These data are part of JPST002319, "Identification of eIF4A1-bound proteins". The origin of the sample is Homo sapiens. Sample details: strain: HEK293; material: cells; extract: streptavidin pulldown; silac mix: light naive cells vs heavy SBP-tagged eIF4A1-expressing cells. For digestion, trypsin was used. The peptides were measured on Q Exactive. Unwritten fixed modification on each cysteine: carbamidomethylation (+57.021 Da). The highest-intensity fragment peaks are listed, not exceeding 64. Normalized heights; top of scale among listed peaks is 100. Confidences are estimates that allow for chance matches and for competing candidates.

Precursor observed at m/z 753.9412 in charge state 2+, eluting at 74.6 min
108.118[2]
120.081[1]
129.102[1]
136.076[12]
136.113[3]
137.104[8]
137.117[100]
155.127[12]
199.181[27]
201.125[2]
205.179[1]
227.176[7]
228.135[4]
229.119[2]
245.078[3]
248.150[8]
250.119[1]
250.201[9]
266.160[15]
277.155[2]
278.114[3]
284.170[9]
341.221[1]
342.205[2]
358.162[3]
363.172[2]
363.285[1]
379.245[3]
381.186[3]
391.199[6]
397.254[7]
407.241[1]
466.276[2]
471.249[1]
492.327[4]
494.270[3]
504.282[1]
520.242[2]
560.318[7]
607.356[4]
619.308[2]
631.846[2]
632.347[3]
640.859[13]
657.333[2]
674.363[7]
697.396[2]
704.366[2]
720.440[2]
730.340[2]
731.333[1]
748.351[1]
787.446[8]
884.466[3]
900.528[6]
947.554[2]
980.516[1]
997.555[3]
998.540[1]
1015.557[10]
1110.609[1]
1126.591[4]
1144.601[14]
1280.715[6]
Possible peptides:
* ILK(+8.01)EDILNYLEK(+8.01), 99%
PTMs: a heavy SILAC label on K3 and a heavy SILAC label on K12 | Intensity explained: 88% | Bonds covered: 11 of 11 | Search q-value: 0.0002 | Protein's organism: Homo sapiens | Neutral mass: 1505.868 Da | Residues the ladder does not order: none
Peak labels:
108.118[2] none
120.081[1] none
129.102[1] none
136.076[12] immonium Y
136.113[3] none
137.104[8] none
137.117[100] y1-H2O
155.127[12] y1
199.181[27] a2
201.125[2] internal DI-CO
205.179[1] none
227.176[7] b2
228.135[4] internal LN
229.119[2] internal DI
245.078[3] internal ED
248.150[8] none
250.119[1] internal NY-CO
250.201[9] internal LK(+8.01)
266.160[15] y2-H2O
277.155[2] internal YL
278.114[3] internal NY
284.170[9] y2
341.221[1] internal ILN
342.205[2] internal DIL
358.162[3] internal EDI
363.172[2] none
363.285[1] b3
379.245[3] y3-H2O
381.186[3] internal K(+8.01)ED
391.199[6] internal LNY
397.254[7] y3
407.241[1] none
466.276[2] none
471.249[1] internal EDIL
492.327[4] b4
494.270[3] internal LK(+8.01)ED
504.282[1] internal ILNY
520.242[2] internal NYLE
560.318[7] y4
607.356[4] b5
619.308[2] none
631.846[2] y10-H2O²⁺
632.347[3] y10-NH3²⁺
640.859[13] y10²⁺
657.333[2] y5-NH3
674.363[7] y5
697.396[2] y11²⁺
704.366[2] none
720.440[2] b6
730.340[2] none
731.333[1] none
748.351[1] none
787.446[8] y6
884.466[3] none
900.528[6] y7
947.554[2] none
980.516[1] none
997.555[3] y8-H2O
998.540[1] y8-NH3
1015.557[10] y8
1110.609[1] none
1126.591[4] y9-H2O
1144.601[14] y9
1280.715[6] y10